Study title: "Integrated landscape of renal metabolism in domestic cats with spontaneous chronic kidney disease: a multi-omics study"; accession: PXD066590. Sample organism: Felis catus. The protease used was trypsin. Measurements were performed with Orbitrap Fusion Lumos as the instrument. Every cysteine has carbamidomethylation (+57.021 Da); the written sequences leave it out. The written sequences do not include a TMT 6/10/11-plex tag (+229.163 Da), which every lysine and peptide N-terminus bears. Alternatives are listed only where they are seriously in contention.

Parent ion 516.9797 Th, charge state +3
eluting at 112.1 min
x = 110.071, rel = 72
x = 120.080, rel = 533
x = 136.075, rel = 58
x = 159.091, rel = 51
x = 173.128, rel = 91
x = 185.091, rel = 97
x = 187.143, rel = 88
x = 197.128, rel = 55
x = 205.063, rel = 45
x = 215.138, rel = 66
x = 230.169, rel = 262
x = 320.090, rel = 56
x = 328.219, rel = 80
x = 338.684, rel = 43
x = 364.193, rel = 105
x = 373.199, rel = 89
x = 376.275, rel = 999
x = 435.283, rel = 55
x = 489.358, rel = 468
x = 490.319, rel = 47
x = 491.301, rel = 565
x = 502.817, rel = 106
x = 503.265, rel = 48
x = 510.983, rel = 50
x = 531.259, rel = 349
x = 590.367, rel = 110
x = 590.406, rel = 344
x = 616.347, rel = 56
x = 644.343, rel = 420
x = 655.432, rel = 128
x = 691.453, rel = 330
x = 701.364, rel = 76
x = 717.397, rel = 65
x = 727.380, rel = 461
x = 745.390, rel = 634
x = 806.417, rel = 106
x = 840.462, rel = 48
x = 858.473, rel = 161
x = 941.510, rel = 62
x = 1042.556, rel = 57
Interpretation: DGELTLTTLK, probability 99%
PTMs: only the fixed ones
Formula: C63[13C]8H123N13[15N]2O22
Precursor mass error: -0.2 ppm
Explained intensity: 67%
Backbone bonds with an ion: 7 of 9
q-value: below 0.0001
From protein: A-kinase anchor protein 2 C-terminal domain-containing protein (PALM2AKAP2, A0ABI7WIE6)
Location: 628-637
Protein's organism: Felis catus
Measured neutral mass: 1547.917 Da
Explained peaks:
internal LT-CO 187.143
internal LT-H2O 197.128
internal LT 215.138
whole tag 230.169
internal LTL 328.219
y1 376.275
y2 489.358
a3 503.265
b3 531.259
y3 590.406
a4 616.347
b4 644.343
y4 691.453
a5 717.397
b5-H2O 727.380
b5 745.390
b6-H2O 840.462
b6 858.473
b7-H2O 941.510
b8-H2O 1042.556